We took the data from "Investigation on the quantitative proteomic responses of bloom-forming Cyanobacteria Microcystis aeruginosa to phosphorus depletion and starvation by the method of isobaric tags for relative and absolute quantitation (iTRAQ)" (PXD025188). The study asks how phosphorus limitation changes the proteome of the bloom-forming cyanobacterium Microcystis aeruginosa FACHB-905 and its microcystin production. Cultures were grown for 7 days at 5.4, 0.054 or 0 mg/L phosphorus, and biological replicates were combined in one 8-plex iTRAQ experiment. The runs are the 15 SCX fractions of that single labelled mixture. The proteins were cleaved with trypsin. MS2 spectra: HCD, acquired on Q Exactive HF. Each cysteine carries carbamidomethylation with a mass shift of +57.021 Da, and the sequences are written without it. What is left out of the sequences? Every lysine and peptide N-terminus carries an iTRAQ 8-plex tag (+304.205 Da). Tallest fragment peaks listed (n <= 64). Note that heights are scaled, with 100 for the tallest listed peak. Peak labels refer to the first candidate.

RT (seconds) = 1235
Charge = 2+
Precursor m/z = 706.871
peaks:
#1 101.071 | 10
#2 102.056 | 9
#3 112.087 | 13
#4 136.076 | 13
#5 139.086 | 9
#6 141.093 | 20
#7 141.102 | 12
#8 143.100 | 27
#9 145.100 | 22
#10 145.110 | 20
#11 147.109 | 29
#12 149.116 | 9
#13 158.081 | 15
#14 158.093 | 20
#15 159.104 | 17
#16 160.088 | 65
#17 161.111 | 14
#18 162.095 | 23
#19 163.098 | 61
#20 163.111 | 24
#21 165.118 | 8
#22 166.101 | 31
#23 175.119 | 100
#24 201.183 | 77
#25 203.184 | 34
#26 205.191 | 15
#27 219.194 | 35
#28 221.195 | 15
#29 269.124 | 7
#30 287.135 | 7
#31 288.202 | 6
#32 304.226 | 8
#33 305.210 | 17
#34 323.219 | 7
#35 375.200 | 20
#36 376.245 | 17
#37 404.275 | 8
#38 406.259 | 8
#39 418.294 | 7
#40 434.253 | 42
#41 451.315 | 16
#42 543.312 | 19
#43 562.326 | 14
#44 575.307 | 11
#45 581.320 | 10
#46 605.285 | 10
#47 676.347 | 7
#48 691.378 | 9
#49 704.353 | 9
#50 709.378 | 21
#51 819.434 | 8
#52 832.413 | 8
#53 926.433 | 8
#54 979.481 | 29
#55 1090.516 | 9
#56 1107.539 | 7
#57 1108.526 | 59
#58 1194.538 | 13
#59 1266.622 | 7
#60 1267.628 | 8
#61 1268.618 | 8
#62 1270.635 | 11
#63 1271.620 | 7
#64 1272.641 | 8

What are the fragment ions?
ion	m/z
y1	175.119
y3	375.200
y5	605.285
y6	704.353
y7	832.413
y8	979.481
b1	434.253
b2	581.320
b3	709.378
y1-NH3	158.093
y2-NH3	287.135
a1	406.259
immonium Q	101.071
immonium E	102.056
immonium R-NH3	112.087
cleaved tag	305.210

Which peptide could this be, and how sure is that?
EFQVTEAER (near certain, 99%)